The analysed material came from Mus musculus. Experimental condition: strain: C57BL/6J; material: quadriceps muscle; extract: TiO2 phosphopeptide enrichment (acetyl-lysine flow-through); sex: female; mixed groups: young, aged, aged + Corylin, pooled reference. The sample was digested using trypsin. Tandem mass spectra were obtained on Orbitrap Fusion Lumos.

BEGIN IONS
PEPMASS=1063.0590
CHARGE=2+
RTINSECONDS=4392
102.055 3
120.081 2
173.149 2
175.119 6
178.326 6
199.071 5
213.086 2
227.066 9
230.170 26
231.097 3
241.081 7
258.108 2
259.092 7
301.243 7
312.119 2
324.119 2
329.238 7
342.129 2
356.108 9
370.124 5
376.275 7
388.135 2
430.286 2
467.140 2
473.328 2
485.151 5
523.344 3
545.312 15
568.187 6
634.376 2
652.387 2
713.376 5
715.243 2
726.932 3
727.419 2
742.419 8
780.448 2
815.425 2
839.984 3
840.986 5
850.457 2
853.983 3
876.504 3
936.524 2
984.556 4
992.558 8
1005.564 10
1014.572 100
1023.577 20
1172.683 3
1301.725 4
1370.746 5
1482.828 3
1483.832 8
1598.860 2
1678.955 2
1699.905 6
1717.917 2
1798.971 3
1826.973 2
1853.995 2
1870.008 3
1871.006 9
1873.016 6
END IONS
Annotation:
175.119	y1 +R
713.376	y5
329.238	b1 +[TMT6plex]-V
430.286	b2 +T
545.312	b3 +D
1482.828	y10-H3PO4
727.419	b5-H2O
301.243	a1
102.055	imm(E)
120.081	imm(F)
230.170	whole tag
Match: [TMT6plex]-VTDLSEK[TMT6plex]T[Phospho]PFFFR, possible or [TMT6plex]-VTDLS[Phospho]EK[TMT6plex]TPFFFR, possible
The fragments leave the site open.
Source protein: Titin (Ttn, A2ASS6)
Location: 29215-29227
Taxon: Mus musculus
Neutral mass: 2124.103 Da